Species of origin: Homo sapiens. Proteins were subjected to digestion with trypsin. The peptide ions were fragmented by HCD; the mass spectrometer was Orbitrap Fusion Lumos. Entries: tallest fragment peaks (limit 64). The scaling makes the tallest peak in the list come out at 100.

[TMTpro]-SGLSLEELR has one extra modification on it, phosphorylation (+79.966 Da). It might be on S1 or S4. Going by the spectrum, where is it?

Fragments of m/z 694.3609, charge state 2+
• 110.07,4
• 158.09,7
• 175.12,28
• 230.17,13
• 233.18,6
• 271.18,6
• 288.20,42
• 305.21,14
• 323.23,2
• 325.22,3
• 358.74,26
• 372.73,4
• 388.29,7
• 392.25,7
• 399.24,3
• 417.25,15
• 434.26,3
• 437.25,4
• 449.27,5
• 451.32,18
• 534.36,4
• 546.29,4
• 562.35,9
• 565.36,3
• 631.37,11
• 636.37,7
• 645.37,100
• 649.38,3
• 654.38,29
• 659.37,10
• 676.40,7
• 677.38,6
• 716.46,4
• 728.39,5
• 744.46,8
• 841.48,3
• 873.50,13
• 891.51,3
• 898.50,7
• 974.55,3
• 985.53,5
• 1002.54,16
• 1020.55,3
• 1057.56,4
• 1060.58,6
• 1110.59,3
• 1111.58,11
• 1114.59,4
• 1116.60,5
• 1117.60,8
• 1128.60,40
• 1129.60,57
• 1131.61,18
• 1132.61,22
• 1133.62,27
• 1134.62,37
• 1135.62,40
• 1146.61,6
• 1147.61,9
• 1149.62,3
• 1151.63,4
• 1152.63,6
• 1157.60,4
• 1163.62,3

Compatible with b_1 at 392.25, b_2 at 449.27 and b_3 at 562.35: S4. Not compatible: S1. The modified site is S4, giving [TMTpro]-SGLS[Phospho]LEELR.

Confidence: confident
Ion assignments: 645.37 is parent-H3PO4++ | 288.20 is y_2 | 175.12 is y_1 | 1002.54 is b_7-H3PO4 | 417.25 is y_3 | 305.21 is cleaved tag | 873.50 is b_6-H3PO4 | 631.37 is b_4-H3PO4 | 659.37 is y_5 | 562.35 is b_3 | 744.46 is b_5-H3PO4 | 898.50 is y_8-H3PO4 | 158.09 is y_1-NH3 | 392.25 is b_1 | 271.18 is y_2-NH3 | 728.39 is y_6-H3PO4 | 449.27 is b_2 | 546.29 is y_4 | 534.36 is a_3 | 841.48 is y_7-H3PO4 | 399.24 is y_3-H2O